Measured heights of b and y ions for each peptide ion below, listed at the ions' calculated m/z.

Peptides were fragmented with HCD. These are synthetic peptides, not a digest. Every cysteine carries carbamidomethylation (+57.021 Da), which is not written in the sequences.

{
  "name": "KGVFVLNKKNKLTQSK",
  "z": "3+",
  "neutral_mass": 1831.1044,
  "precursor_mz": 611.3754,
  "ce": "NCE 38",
  "mzs": [147.113,186.124,234.145,285.192,362.203,432.261,463.251,473.788,531.329,537.835,564.848,576.335,594.857,644.413,651.399,700.933,704.430,758.456,774.467,818.473,824.001,852.512,886.551,946.568,1074.663,1188.706,1301.790],
  "intensities": [85,41,99,41,38,31,80,17,48,23,13,59,21,22,38,22,51,10,50,100,14,52,14,45,21,22,18],
  "ann": ["y1","b2","y2","b3","y3","b4","y4","y8 2+","b5","y9 2+","b10 2+","y5","y10 2+","b6","y11 2+","y12 2+","y6","b7","y13 2+","y7","y14 2+","y15 2+","b8","y8","y9","y10","y11"]
}

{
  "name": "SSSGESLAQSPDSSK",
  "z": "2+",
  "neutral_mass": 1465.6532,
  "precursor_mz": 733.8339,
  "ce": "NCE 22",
  "mzs": [147.113,175.071,234.145,262.103,319.125,321.177,436.204,448.167,510.254,533.257,535.199,574.775,603.286,620.289,646.802,648.284,690.318,719.321,748.347,819.384,847.379,932.468,934.411,1019.500,1031.464,1146.491,1148.543,1205.564,1233.523,1292.596,1320.555],
  "intensities": [4,5,7,2,4,8,3,23,2,50,11,1,7,98,47,29,5,23,58,100,34,27,20,51,1,4,7,10,3,6,3],
  "ann": ["y1","b2","y2","b3","b4","y3","y4","b5","y10 2+","y5","b6","y11 2+","y12 2+","y6","y13 2+","b7","y14 2+","b8","y7","y8","b9","y9","b10","y10","b11","b12","y11","y12","b13","y13","b14"]
}

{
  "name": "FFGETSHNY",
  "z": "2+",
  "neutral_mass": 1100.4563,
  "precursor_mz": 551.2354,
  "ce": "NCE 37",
  "mzs": [182.081,295.144,296.124,352.166,433.183,520.215,621.263,750.305,807.327,954.395],
  "intensities": [7,28,20,13,100,29,27,8,80,20],
  "ann": ["y1","b2","y2","b3","y3","y4","y5","y6","y7","y8"]
}

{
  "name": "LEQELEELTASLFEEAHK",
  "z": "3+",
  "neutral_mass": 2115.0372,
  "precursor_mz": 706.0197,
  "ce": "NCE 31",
  "mzs": [147.113,243.134,284.172,355.209,371.193,484.251,500.235,516.261,566.785,613.294,623.327,687.849,742.362,752.370,760.362,808.912,871.404,873.433,873.446,937.463,960.479,984.488,985.473,1031.516,1132.563,1245.647],
  "intensities": [22,100,22,11,43,42,36,15,18,56,13,36,23,36,95,29,22,71,71,37,82,16,14,64,64,23],
  "ann": ["y1","b2","y2","y3","b3","y4","b4","y9 2+","y10 2+","y5","y11 2+","y12 2+","b6","y13 2+","y6","y14 2+","b7","y15 2+","y7","y16 2+","y8","b8","b17 2+","y9","y10","y11"]
}

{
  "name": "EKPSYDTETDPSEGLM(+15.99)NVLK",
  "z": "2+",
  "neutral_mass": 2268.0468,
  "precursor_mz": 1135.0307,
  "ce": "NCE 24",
  "mzs": [147.113,260.197,473.308,605.293,720.320,790.449,821.368,919.492,950.410,1005.436,1006.462,1051.458,1061.978,1070.509,1103.577,1166.485,1218.604,1319.651,1448.694,1479.612,1549.741,1664.768],
  "intensities": [2,6,3,4,10,8,5,2,7,7,84,3,4,5,100,54,8,8,4,4,8,3],
  "ann": ["y1","y2","y4","b5","b6","y7","b7","y8","b8","b18 2+","y18 2+","b9","b19 2+","y19 2+","y10","b10","y11","y12","y13","b13","y14","y15"]
}

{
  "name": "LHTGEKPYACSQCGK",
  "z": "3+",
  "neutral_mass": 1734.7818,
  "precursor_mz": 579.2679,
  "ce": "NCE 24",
  "mzs": [147.113,251.150,352.198,364.165,382.208,535.723,579.274,692.803,739.286,743.327,811.856,1070.439],
  "intensities": [1,16,3,1,1,2,100,4,2,33,1,2],
  "ann": ["y1","b2","b3","y3","b7 2+","y9 2+","b10 2+","y12 2+","y6","y13 2+","y14 2+","y9"]
}

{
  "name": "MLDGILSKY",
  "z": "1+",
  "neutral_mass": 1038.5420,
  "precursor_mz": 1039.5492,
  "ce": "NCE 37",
  "mzs": [182.081,245.132,310.176,360.159,397.208,417.180,510.292,530.264,680.398,795.425],
  "intensities": [2,64,43,40,25,100,14,14,3,2],
  "ann": ["y1","b2","y2","b3","y3","b4","y4","b5","y6","y7"]
}